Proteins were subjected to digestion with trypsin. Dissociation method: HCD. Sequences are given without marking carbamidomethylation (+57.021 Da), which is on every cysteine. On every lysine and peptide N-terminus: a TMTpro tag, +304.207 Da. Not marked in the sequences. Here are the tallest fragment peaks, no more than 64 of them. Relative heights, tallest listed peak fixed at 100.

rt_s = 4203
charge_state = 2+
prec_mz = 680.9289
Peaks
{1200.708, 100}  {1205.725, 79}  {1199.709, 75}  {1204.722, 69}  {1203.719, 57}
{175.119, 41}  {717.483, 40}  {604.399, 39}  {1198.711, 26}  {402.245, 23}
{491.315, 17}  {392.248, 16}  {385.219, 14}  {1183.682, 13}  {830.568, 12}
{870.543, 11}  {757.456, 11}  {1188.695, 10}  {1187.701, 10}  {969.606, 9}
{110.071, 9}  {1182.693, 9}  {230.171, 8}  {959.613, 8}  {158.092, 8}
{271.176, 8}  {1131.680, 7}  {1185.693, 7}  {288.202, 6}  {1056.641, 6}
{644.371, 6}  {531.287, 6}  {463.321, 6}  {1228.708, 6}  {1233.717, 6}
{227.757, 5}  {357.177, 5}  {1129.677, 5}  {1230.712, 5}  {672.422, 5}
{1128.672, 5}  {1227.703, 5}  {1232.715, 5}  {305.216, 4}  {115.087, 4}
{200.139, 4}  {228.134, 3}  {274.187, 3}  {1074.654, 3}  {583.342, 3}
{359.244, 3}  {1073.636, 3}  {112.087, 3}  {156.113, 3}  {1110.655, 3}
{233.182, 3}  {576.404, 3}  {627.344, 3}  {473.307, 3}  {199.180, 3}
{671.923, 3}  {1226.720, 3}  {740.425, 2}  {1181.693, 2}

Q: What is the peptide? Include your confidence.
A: SVILLENLR
Estimated confidence: 99%

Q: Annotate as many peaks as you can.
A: 175.119 (y1+); 717.483 (b4+); 604.399 (b3+); 402.245 (y3+); 491.315 (b2+); 392.248 (b1+); 385.219 (y3-NH3+); 830.568 (b5+); 870.543 (y7+); 757.456 (y6+); 969.606 (y8+); 959.613 (b6+); 158.092 (y1-NH3+); 271.176 (y2-NH3+); 288.202 (y2+); 644.371 (y5+); 531.287 (y4+); 463.321 (a2+); 357.177 (int LEN); 305.216 (intact tag); 112.087 (R-NH3 immonium); 576.404 (a3+); 627.344 (y5-NH3+); 473.307 (b2-H2O+); 671.923 (p-H2O++); 740.425 (y6-NH3+)

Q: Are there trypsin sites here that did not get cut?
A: No missed cleavages.